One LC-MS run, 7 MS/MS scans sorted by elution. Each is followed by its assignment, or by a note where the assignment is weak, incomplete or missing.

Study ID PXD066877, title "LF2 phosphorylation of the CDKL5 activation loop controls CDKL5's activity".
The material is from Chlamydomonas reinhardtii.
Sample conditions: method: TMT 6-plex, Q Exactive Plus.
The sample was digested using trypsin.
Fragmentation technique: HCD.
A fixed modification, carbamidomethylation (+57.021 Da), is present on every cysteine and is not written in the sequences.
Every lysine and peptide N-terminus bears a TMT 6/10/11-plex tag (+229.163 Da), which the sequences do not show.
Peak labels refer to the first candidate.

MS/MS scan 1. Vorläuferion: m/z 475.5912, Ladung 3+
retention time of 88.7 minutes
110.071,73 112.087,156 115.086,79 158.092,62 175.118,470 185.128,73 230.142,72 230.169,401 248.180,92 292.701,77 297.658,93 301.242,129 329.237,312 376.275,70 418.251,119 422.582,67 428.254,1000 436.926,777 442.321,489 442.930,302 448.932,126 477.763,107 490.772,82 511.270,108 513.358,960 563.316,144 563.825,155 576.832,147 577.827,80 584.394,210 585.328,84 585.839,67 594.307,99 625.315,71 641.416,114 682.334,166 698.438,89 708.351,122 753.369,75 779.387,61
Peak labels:
- Imm-R-NH3, 112.087
- y(1)-NH3, 158.092
- y(1), 175.118
- int(LA), 185.128
- y(3) 2+, 230.142
- tag ion, 230.169
- a(1), 301.242
- b(1), 329.237
- b(2), 442.321
- prec-H3PO4 3+, 442.930
- b(3), 513.358
- b(10)-H3PO4 2+, 576.832
- b(4), 584.394
- b(5), 641.416
- b(6), 698.438
Best match: VLAAGGTS[Phospho]QRR (80%); alternatively VLAAGGT[Phospho]SQRR (20%)
Positional isomers that this scan does not fully resolve.
From protein: Uncharacterized protein (CHLRE_03g174800v5, A0A2K3DXC2) | Location: 265-275

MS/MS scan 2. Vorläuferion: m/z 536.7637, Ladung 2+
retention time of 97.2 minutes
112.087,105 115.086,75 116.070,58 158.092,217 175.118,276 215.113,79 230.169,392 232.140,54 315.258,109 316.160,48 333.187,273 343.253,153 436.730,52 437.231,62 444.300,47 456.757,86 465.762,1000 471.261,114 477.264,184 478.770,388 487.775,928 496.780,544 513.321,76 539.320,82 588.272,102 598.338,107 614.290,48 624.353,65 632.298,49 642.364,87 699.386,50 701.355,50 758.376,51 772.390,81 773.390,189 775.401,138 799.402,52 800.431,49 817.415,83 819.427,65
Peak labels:
- Imm-R-NH3, 112.087
- y(1)-NH3, 158.092
- y(1), 175.118
- y(2)-NH3, 215.113
- tag ion, 230.169
- y(2), 232.140
- a(1), 315.258
- y(3)-NH3, 316.160
- y(3), 333.187
- b(1), 343.253
- b(2), 444.300
- prec-H3PO4 2+, 487.775
- b(3)-H3PO4, 513.321
- y(6)-H3PO4, 632.298
- b(4)-H3PO4, 642.364
- b(6)-H3PO4, 800.431
Best match: LTS[Phospho]ETGR (95%)
Mods: phosphorylation on S3 | Matched intensity: 44% | From protein: Kinesin motor domain-containing protein (CHLRE_12g546100v5, A0A2K3D6I6) | Location: 543-549

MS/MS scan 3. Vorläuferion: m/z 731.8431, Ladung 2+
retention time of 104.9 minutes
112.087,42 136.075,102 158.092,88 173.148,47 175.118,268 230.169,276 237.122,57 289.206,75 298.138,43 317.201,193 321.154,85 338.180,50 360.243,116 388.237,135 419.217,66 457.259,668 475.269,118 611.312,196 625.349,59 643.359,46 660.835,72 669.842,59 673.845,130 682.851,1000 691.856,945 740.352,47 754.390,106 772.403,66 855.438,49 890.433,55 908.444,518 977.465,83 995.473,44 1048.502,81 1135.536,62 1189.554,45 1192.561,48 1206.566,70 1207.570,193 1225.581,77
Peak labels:
- Imm-R-NH3, 112.087
- Imm-Y, 136.075
- y(1)-NH3, 158.092
- y(1), 175.118
- tag ion, 230.169
- a(1), 289.206
- int(PAE), 298.138
- b(1), 317.201
- y(2)-NH3, 321.154
- y(2), 338.180
- a(2), 360.243
- b(2), 388.237
- b(3)-H3PO4, 457.259
- y(5), 611.312
- b(5)-H3PO4, 625.349
- prec-H3PO4 2+, 682.851
- y(6), 740.352
- b(6)-H3PO4, 754.390
- b(7)-H3PO4, 855.438
- y(8)-H2O, 890.433
- y(8), 908.444
- y(9)-H3PO4, 977.465
- y(10)-H3PO4, 1048.502
Best match: SAS[Phospho]PAETATYR (99%)
Mods: phosphorylation on S3 | Matched intensity: 67% | From protein: Uncharacterized protein (CHLRE_01g034500v5, A0A2K3E742) | Location: 313-323

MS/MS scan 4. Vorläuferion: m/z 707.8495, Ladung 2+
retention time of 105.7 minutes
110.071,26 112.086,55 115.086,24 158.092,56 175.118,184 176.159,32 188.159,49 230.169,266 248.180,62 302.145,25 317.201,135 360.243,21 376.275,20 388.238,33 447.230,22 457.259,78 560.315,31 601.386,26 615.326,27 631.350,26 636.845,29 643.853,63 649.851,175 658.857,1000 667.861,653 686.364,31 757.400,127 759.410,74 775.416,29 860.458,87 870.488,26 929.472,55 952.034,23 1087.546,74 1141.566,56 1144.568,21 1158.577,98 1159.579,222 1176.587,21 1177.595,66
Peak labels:
- Imm-R-NH3, 112.086
- y(1)-NH3, 158.092
- y(1), 175.118
- tag ion, 230.169
- y(3)-NH3, 302.145
- b(1), 317.201
- a(2), 360.243
- b(2), 388.238
- y(5), 447.230
- b(3)-H3PO4, 457.259
- y(6), 560.315
- b(5)-H3PO4, 615.326
- y(7), 631.350
- prec-H3PO4 2+, 658.857
- b(6)-H3PO4, 686.364
- b(7)-H3PO4, 757.400
- y(9), 759.410
- y(10), 860.458
- b(8)-H3PO4, 870.488
- y(11)-H3PO4, 929.472
Best match: SAS[Phospho]TGAALGAGSR (99%)
Mods: phosphorylation on S3 | Matched intensity: 57% | From protein: C2HC/C3H-type domain-containing protein (CHLRE_04g217952v5, A0A2K3DTK5) | Location: 235-247

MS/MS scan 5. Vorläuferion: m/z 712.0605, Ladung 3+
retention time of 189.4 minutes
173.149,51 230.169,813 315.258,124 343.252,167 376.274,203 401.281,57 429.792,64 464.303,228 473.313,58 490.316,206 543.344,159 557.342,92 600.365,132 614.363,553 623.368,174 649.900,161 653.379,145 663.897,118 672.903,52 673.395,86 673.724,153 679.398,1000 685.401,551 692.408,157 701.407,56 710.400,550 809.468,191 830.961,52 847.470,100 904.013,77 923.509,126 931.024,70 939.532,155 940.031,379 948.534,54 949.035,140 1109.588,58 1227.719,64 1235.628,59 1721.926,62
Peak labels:
- tag ion, 230.169
- a(1), 315.258
- b(1), 343.252
- y(1), 376.274
- b(3) 2+, 401.281
- b(4) 2+, 429.792
- b(5)-H3PO4 2+, 464.303
- y(2), 490.316
- b(6)-H3PO4 2+, 557.342
- b(7)-H3PO4 2+, 614.363
- y(3), 653.379
- b(8)-H3PO4 2+, 663.897
- prec-H3PO4 3+, 679.398
- b(9)-H3PO4 2+, 692.408
- y(4), 710.400
- y(5), 809.468
- b(11)-H3PO4 2+, 830.961
- y(11)-H3PO4 2+, 847.470
- y(6), 923.509
- y(7), 1109.588
- b(7)-H3PO4, 1227.719
- y(9)-H3PO4, 1235.628
Best match: ITKGS[Phospho]WNVGYNK (99%)
Mods: phosphorylation on S5 | Matched intensity: 67% | From protein: Outer dynein arm protein 1 (ODA1, A8JF70) | Location: 274-285

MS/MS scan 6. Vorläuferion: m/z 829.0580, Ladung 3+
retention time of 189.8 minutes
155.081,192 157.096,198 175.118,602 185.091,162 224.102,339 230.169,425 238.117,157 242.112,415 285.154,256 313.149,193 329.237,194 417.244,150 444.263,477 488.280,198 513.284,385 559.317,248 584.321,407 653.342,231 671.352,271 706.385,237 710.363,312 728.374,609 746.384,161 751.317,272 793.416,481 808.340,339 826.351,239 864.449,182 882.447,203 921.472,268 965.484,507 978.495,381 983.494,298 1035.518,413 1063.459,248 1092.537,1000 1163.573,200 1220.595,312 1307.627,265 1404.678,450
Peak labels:
- int(GP), 155.081
- int(PS-CO), 157.096
- y(1), 175.118
- int(PS), 185.091
- int(SGP-H2O), 224.102
- tag ion, 230.169
- int(SGP), 242.112
- int(ASGP), 313.149
- b(1), 329.237
- y(3), 417.244
- b(2), 444.263
- y(4), 488.280
- b(3)-H3PO4, 513.284
- y(5), 559.317
- b(4)-H3PO4, 584.321
- b(5)-H3PO4, 671.352
- y(6), 706.385
- b(6)-H3PO4, 728.374
- b(5)-H2O, 751.317
- y(7), 793.416
- b(6)-H2O, 808.340
- b(6), 826.351
- y(8), 864.449
- b(8)-H3PO4, 882.447
- y(9), 921.472
- y(10), 978.495
- b(9)-H3PO4, 983.494
- y(11), 1035.518
- b(9)-H2O, 1063.459
- y(12), 1092.537
- y(13), 1163.573
- y(14), 1220.595
- y(15), 1307.627
- y(16), 1404.678
Best match: VDS[Phospho]ASGPGTPSGAGGGGASFAALER (99%)
Mods: phosphorylation on S3 | Matched intensity: 87% | From protein: Uncharacterized protein (CHLRE_17g723200v5, A0A2K3CQF5) | Location: 127-151

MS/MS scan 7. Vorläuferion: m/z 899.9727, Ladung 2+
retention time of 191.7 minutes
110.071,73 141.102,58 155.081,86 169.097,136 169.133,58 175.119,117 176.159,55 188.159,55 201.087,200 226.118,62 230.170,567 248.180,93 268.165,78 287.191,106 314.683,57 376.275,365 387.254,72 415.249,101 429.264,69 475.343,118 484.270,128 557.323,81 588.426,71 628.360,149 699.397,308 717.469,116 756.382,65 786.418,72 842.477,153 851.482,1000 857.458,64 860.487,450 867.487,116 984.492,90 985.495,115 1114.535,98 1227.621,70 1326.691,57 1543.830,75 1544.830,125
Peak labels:
- tag ion, 230.170
- b(1), 287.191
- y(1), 376.275
- a(2), 387.254
- b(2), 415.249
- y(2), 475.343
- b(3)-H3PO4, 484.270
- y(8)-NH3 2+, 557.323
- y(3), 588.426
- y(4), 717.469
- b(6)-H3PO4, 756.382
- b(8)-H3PO4, 984.492
Best match: GQS[Phospho]SANLDELVK (90%); alternatively GQSS[Phospho]ANLDELVK (10%)
Positional isomers that this scan does not fully resolve.
Mods: phosphorylation on S3 | Matched intensity: 32% | From protein: Uncharacterized protein (CHLRE_12g528250v5, A0A2K3D4L8) | Location: 48-59